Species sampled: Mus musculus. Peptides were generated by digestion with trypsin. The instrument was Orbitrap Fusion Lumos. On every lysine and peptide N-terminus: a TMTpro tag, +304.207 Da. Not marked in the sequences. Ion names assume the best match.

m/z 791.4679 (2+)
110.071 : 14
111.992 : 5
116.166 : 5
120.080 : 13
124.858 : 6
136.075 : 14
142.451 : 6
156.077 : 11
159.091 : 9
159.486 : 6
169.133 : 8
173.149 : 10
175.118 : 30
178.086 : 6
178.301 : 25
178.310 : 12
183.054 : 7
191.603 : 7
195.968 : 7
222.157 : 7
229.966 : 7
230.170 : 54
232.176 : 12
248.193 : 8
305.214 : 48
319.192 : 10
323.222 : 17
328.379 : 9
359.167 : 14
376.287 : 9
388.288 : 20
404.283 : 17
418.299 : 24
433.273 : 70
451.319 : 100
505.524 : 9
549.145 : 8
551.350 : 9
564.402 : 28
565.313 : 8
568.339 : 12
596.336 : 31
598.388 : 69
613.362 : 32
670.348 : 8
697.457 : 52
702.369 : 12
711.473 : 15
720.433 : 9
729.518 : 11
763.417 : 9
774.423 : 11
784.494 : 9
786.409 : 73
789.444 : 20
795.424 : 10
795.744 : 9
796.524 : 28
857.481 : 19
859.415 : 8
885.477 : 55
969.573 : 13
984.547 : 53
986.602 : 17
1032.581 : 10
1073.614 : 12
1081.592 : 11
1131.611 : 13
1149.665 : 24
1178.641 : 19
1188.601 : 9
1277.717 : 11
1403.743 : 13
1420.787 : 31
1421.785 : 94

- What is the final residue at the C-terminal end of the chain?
  Lysine, symbol K.

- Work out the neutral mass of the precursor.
  Multiplying (m/z − 1.00728) by 2 gives a neutral mass of 1580.921 Da.

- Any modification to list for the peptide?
  Yes - oxidation to kynurenine on W3.

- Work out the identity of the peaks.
  y1 = 451.319, y2 = 598.388, y3 = 697.457, y4 = 796.524, y5 = 986.602, y6 = 1149.665, b1 = 433.273, b2 = 596.336, b3 = 786.409, b4 = 885.477, b5 = 984.547, b6 = 1131.611, y5-NH3 = 969.573, a2 = 568.339, a4 = 857.481, immonium F = 120.080, immonium Y = 136.075, immonium W = 159.091, whole tag = 305.214

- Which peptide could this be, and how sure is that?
  * QYW[+3.9949]VVFK (confidence 90%)

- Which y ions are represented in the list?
  y1, y2, y3, y4, y5 and y6.